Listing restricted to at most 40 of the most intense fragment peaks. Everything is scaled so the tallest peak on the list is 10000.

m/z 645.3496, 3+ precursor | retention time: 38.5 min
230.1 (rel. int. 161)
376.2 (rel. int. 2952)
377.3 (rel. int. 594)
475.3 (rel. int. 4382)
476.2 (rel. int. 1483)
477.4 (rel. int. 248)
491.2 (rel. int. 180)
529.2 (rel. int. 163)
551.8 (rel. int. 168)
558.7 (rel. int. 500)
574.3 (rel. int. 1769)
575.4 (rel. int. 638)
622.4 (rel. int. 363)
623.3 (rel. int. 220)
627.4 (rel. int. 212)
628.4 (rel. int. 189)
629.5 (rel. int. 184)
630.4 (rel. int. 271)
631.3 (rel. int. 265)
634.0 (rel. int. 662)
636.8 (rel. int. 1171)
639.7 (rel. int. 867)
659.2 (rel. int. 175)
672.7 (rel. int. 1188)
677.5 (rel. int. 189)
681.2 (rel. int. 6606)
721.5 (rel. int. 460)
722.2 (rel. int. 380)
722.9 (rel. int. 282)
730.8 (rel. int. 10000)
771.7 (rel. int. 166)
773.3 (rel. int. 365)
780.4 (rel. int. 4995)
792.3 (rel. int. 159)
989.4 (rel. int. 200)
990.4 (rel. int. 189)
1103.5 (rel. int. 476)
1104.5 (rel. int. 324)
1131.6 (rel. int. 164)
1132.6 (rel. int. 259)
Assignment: [TMT6plex]-DVNTNSENWAVVK[TMT6plex]
Probability correct: 99%
Modifications: a TMT 6/10/11-plex tag on the N-terminus and a TMT 6/10/11-plex tag on K13
Mass error: -2.1 ppm
Intensity explained: 81%
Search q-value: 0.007
Species: Homo sapiens
Order not shown by the fragments: D1-N5, S6-E7, W9-A10
Peak identities: y1 376.2; y2 475.3; y3 574.3; b5 773.3; b7 989.4; b8 1103.5; b10(2+) 681.2; b11(2+) 730.8; b12(2+) 780.4; y4-H2O 627.4; precursor-H2O(3+) 639.7; y1 isotope 377.3; y2 isotope 476.2; y3 isotope 575.4; b8 isotope 1104.5

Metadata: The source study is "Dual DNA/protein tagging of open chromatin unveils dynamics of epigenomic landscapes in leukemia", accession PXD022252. Species of origin: Homo sapiens. Sample conditions: material: nuclear lysate; extract: streptavidin enrichment of biotin-tagged chromatin proteins. Proteolysis: trypsin. Setup: LTQ Orbitrap, CID. MS2 resolution: low (0.5 m/z tolerance).